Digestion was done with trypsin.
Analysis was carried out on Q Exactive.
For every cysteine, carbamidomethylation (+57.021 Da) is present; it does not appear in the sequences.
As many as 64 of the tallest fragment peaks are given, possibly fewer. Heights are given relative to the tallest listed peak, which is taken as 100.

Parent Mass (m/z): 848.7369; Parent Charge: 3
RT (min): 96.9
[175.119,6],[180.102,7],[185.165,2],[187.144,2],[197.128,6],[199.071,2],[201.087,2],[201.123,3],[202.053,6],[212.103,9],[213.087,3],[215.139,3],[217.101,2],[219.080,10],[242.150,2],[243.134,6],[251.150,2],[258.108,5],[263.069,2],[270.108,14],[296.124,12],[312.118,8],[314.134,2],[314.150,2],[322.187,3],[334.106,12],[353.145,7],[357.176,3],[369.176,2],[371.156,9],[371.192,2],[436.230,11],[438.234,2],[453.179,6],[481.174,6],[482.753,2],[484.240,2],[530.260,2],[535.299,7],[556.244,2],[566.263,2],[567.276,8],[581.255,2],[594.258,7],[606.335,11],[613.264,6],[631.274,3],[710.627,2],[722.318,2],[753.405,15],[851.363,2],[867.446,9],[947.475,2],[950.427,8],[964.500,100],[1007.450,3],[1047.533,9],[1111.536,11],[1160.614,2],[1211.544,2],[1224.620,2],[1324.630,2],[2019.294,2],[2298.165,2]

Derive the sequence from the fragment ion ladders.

A precursor at m/z 848.7369 with charge 3+ means a neutral mass of 2543.189 Da.

y series, read from the C-terminus, starting from water plus a proton (19.018):
y1 175.119: +156.101 = R
y2 322.187: +147.068 = F
y3 436.230: +114.043 = N
y4 535.299: +99.069 = V
y5 606.335: +71.036 = A
y6 753.405: +147.070 = F
y7 867.446: +114.041 = N
y8 964.500: +97.054 = P
y9 1111.536: +147.036 = M(+15.99)
y10 1224.620: +113.084 = L/I
MH+ minus the last y ion: 1319.58 = a gap that this step does not resolve

b ions read from the N-terminal end; the starting point is a proton (1.007):
b2 219.080: +218.073 = maybe A + M(+15.99), or M + S; order not shown
b3 334.106: +115.026 = D
b4 481.174: +147.068 = F
b5 594.258: +113.084 = L/I
b6 722.318: +128.060 = Q
b7 851.363: +129.045 = E
b8 950.427: +99.064 = V
b9 1007.450: +57.023 = G

Across the two ladders, b 1007.450 to the complement of y 1224.620: 313.13 = a gap that this step does not resolve

Together the steps give <218.073>DFLQEVG<313.13>LM[Oxidation]PNFAVNFR, with each open stretch written as its mass. Leu and Ile weigh the same, so both are written L.

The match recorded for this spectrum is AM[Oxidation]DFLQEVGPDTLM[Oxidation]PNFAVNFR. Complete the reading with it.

AM[Oxidation] weighs 218.073, for the gap of 218.073.
PDT weighs 313.127, for the gap of 313.13.
Whole peptide: calculated 2543.182 Da, measured 2543.189.

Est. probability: 99%
Interpreted peaks: 175.119 (y1) | 187.144 (int(TL-CO)) | 197.128 (int(TL-H2O)) | 212.103 (int(PN)) | 213.087 (int(PD)) | 215.139 (int(TL)) | 219.080 (b2) | 242.150 (int(LQ)) | 258.108 (int(QE)) | 263.069 (int(M[Oxidation]D)) | 270.108 (b3-CH4SO) | 296.124 (int(PDT-H2O)) | 314.134 (int(PDT)) | 322.187 (y2) | 334.106 (b3) | 357.176 (int(QEV)) | 369.176 (int(VGPD)) | 371.156 (int(GPDT)) | 371.192 (int(LQE)) | 436.230 (y3) | 453.179 (a4) | 481.174 (b4) | 482.753 (y8++) | 530.260 (b5-CH4SO) | 535.299 (y4) | 566.263 (a5) | 594.258 (b5) | 606.335 (y5) | 722.318 (b6) | 753.405 (y6) | 851.363 (b7) | 867.446 (y7) | 947.475 (y8-NH3) | 950.427 (b8) | 964.500 (y8) | 1007.450 (b9) | 1047.533 (y9-CH4SO) | 1111.536 (y9) | 1160.614 (y10-CH4SO) | 1224.620 (y10)